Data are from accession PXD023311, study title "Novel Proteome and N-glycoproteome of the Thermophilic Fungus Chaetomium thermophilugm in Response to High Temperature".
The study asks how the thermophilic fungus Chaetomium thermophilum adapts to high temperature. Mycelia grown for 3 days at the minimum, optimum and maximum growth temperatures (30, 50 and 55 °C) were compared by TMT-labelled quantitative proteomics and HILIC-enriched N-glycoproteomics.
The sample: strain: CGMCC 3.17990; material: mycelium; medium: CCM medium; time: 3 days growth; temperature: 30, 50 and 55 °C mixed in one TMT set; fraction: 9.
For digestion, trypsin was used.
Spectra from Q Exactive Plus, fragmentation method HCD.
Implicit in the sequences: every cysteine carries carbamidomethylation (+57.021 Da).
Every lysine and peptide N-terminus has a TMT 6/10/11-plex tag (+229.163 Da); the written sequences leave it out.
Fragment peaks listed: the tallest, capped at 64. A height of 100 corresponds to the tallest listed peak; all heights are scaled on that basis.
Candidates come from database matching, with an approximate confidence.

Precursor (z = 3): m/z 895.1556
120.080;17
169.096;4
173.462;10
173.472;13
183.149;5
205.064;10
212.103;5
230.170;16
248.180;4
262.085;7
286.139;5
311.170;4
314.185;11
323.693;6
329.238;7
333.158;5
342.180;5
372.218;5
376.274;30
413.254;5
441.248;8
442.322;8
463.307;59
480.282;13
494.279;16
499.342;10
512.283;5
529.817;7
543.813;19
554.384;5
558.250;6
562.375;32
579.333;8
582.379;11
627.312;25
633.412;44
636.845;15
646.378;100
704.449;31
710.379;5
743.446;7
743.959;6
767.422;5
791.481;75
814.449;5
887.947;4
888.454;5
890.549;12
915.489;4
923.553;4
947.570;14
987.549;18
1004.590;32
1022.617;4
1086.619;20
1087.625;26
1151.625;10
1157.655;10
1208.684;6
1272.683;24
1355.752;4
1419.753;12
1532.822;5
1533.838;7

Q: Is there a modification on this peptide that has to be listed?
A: Yes. Reportable: oxidation on M4 and oxidation on M13.

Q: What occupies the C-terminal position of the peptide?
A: K, that is, lysine.

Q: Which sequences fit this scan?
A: VLGM[Oxidation]PPFVADFLM[Oxidation]GGVSAAVSK
Assignment confidence: 99%

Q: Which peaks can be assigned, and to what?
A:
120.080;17 immonium F
169.096;4 ?
173.462;10 ?
173.472;13 ?
183.149;5 ?
205.064;10 int. GM[Oxidation]
212.103;5 ?
230.170;16 whole tag
248.180;4 ?
262.085;7 int. M[Oxidation]GG
286.139;5 int. VAD
311.170;4 ?
314.185;11 ?
323.693;6 ?
329.238;7 b1
333.158;5 ?
342.180;5 int. PPF
372.218;5 ?
376.274;30 y1
413.254;5 ?
441.248;8 int. PPFV
442.322;8 b2
463.307;59 y2
480.282;13 ?
494.279;16 ?
499.342;10 b3
512.283;5 int. PPFVA
529.817;7 ?
543.813;19 ?
554.384;5 ?
558.250;6 ?
562.375;32 y3
579.333;8 ?
582.379;11 b4-CH4SO
627.312;25 int. PPFVAD
633.412;44 y4
636.845;15 ?
646.378;100 b4
704.449;31 y5
710.379;5 ?
743.446;7 ?
743.959;6 ?
767.422;5 ?
791.481;75 y6
814.449;5 ?
887.947;4 ?
888.454;5 ?
890.549;12 y7
915.489;4 ?
923.553;4 b7-CH4SO
947.570;14 y8
987.549;18 b7
1004.590;32 y9
1022.617;4 b8-CH4SO
1086.619;20 b8
1087.625;26 y10-CH4SO
1151.625;10 y10
1157.655;10 b9
1208.684;6 b10-CH4SO
1272.683;24 b10
1355.752;4 b11-CH4SO
1419.753;12 b11
1532.822;5 b12
1533.838;7 y14-CH4SO

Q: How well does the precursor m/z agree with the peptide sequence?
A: Against the calculated m/z of 895.1583, the error is -3.0 ppm.

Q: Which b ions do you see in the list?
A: b1, b2, b3, b4, b7, b8, b9, b10, b11 and b12.

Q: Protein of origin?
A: ADP/ATP translocase (CTHT_0015330, G0S1Y8, Chaetomium thermophilum), residues 9 to 30.